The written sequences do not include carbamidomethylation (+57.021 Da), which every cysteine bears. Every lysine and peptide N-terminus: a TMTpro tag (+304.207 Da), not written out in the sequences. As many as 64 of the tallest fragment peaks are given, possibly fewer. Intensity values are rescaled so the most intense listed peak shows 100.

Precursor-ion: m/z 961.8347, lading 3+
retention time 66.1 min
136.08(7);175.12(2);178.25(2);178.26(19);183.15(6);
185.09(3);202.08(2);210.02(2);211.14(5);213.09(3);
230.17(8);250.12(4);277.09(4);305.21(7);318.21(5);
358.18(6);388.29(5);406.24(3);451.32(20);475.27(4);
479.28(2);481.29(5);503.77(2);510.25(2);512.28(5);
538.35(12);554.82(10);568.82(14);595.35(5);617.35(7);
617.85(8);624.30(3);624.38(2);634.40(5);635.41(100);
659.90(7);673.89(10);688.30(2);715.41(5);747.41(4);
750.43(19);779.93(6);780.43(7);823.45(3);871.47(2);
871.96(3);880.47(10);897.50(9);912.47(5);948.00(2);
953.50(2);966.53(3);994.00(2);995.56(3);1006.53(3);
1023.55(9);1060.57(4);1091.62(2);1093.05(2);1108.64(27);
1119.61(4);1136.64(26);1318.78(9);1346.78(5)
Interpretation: YREVNGLPIM(+15.99)ESNYFDPSK (confident)
Modifications: oxidation on M10
Chemical formula: C117[13C]14H201N27[15N]4O39S
Intensity explained: 75%
Bond coverage: 13 of 18
Protein match: NADH dehydrogenase [ubiquinone] 1 beta subcomplex subunit 11, mitochondrial (Ndufb11, O09111)
Species: Mus musculus
Observed mass: 2882.482 Da
Residues whose order the peaks leave open: Y1-R2, E3-N5, E11-N13
Interpreted peaks:
136.08 → Imm-Y
183.15 → LP-CO internal
185.09 → PS internal
202.08 → SN internal
211.14 → LP internal
213.09 → DP internal
277.09 → M(+15.99)E internal
305.21 → intact tag
318.21 → y3 2+
358.18 → PIM(+15.99) internal
451.32 → y1
503.77 → b6-NH3 2+
512.28 → b6 2+
538.35 → y2
568.82 → b7 2+
617.35 → b8 2+
617.85 → b8 2+ iso1
624.38 → b2
635.41 → y3
673.89 → b9 2+
688.30 → PIM(+15.99)ESN internal
747.41 → b10 2+
750.43 → y4
880.47 → y5-NH3
897.50 → y5
912.47 → b13 2+
966.53 → b5
994.00 → b14 2+
995.56 → a6
1006.53 → b6-NH3
1023.55 → b6
1060.57 → y6
1108.64 → a7
1119.61 → b7-NH3
1136.64 → b7
1318.78 → a9
1346.78 → b9

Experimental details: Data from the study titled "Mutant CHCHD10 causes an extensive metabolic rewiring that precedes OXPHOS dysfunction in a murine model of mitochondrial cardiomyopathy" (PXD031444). The sample was taken from Mus musculus. Sample details: material: heart. Digestion was done with trypsin. The instrument in this experiment was Orbitrap Fusion Lumos; ions were fragmented by HCD.